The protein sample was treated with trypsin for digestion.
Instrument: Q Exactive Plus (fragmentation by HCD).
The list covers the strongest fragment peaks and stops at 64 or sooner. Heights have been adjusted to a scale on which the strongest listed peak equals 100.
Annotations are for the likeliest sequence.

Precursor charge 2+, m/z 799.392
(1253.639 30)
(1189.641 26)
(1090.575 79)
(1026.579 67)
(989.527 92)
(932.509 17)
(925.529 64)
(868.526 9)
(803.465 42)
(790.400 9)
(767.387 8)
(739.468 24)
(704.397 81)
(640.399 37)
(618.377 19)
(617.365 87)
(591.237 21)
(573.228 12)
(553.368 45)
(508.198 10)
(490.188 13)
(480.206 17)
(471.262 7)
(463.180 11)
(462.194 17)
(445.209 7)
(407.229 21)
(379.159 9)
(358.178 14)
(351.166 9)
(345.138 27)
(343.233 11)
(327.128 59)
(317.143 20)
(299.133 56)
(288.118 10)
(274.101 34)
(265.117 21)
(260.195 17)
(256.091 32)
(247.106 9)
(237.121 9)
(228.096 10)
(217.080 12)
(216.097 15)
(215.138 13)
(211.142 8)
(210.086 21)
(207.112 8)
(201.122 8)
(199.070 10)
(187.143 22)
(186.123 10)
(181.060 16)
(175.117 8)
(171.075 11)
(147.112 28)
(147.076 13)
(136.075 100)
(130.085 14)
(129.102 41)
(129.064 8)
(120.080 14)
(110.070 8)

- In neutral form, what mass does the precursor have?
  1596.769 Da, calculated as (m/z − 1.00728) × 2.

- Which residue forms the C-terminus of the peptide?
  Lysine, i.e. K.

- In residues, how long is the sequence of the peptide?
  The peptide is 15 residues long.

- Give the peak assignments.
  129.064 (int(GA)) | 129.102 (y1-H2O) | 130.085 (y1-NH3) | 136.075 (Imm-Y) | 147.112 (y1) | 199.070 (b2-H2O) | 211.142 (int(PL)) | 216.097 (int(SGA)) | 217.080 (b2) | 237.121 (int(YT-CO)) | 247.106 (int(YT-H2O)) | 256.091 (b3-H2O) | 260.195 (y2) | 265.117 (int(YT)) | 274.101 (b3) | 288.118 (int(TGE)) | 317.143 (a4) | 327.128 (b4-H2O) | 343.233 (y3-CH4SO) | 345.138 (b4) | 358.178 (int(PLM(+15.99))) | 379.159 (int(SGAY)) | 407.229 (y3) | 445.209 (int(SPLM(+15.99))) | 471.262 (int(PLM(+15.99)L)) | 480.206 (a5) | 490.188 (b5-H2O) | 508.198 (b5) | 553.368 (y5-CH4SO) | 591.237 (b6-H2O) | 617.365 (y5) | 640.399 (y6-CH4SO) | 704.397 (y6) | 739.468 (y7-CH4SO) | 767.387 (prec-CH4SO 2+) | 803.465 (y7) | 925.529 (y9-CH4SO) | 932.509 (y8) | 989.527 (y9) | 1026.579 (y10-CH4SO) | 1090.575 (y10) | 1189.641 (y11-CH4SO) | 1253.639 (y11)

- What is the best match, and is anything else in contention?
  1. ESGAYTGEVSPLM(+15.99)LK (99%)